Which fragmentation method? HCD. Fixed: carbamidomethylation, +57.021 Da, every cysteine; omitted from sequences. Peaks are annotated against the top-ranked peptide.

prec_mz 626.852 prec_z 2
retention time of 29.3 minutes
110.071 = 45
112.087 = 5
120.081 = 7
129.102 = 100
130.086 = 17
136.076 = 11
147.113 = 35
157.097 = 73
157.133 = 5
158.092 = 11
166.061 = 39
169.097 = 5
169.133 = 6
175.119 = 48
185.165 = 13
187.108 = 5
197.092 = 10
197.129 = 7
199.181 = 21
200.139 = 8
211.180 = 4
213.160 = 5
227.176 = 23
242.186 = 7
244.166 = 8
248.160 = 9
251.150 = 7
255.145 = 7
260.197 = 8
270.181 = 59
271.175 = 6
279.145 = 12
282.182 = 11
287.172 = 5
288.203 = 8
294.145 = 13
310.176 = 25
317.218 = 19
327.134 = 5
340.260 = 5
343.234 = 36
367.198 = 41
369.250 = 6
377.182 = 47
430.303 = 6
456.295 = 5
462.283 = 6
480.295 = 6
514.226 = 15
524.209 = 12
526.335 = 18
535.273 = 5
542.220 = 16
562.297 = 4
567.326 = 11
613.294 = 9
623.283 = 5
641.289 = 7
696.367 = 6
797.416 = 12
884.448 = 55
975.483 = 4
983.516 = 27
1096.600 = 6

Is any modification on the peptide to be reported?
Yes, as follows: carbamylation on the N-terminus.

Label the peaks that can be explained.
[(147.11, "y1"), (343.23, "y3"), (480.30, "y4"), (567.33, "y5"), (696.37, "y6"), (797.42, "y7"), (884.45, "y8"), (983.52, "y9"), (1096.60, "y10"), (157.10, "b1"), (270.18, "b2"), (369.25, "b3"), (130.09, "y1-NH3"), (462.28, "y4-H2O"), (129.10, "a1"), (242.19, "a2"), (169.10, "internal-VS-H2O"), (169.13, "internal-PV-CO"), (185.17, "internal-LV-CO"), (187.11, "internal-VS"), (197.13, "internal-PV"), (213.16, "internal-LV"), (110.07, "Imm-H")]

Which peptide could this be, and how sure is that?
[Carbamyl]-LLVSTESHPVK
Assignment confidence: secure

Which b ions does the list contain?
b1, b2 and b3.